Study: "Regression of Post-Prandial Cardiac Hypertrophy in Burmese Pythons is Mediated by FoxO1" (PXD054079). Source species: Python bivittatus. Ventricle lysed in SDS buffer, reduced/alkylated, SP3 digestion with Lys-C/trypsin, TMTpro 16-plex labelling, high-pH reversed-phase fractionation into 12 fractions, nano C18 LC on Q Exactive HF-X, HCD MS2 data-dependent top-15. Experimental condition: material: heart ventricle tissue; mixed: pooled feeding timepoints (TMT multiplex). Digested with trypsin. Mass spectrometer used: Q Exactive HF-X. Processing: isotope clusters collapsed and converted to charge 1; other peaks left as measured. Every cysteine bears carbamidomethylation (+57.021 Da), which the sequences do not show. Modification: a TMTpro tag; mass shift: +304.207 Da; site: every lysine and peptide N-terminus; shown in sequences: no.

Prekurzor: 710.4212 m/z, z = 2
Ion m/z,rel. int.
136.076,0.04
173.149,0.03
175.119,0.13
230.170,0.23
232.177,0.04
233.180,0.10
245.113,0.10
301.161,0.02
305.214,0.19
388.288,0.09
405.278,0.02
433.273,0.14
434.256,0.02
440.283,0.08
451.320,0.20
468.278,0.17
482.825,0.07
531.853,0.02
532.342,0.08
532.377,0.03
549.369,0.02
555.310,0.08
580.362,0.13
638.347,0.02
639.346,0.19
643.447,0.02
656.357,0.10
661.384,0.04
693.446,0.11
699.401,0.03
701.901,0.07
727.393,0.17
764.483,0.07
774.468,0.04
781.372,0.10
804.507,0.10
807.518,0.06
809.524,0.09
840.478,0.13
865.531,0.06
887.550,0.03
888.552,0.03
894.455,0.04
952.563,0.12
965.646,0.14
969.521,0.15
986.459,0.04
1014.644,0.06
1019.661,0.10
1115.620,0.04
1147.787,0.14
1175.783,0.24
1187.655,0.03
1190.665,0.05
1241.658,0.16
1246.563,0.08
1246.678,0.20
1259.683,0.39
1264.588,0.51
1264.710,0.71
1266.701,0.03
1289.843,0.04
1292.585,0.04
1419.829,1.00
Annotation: precursor+ = 1419.829, y1+ = 451.320, whole tag = 305.214, b4+ = 727.393, b1+ = 468.278, b6+ = 969.521, y5++ = 433.273, y2+ = 580.362, b5+ = 840.478, y6+ = 952.563, y3+ = 693.446, b3+ = 656.357, a1+ = 440.283, b2+ = 555.310, precursor-NH3++ = 701.901, y4+ = 764.483, y5+ = 865.531, Imm-Y = 136.076, a4+ = 699.401, b3-H2O+ = 638.347
Match: YSTALEK
Confidence: 0.99
Molecular formula: C52[13C]14H108N10[15N]4O19
Error: +0.9 ppm
Matched intensity: 40%
Protein: Spliceosome associated factor 3, U4/U6 recycling protein (SART3, A0A9F2R256)
Species: Python bivittatus
Measured neutral mass: 1418.828 Da
Residues whose order the peaks leave open: none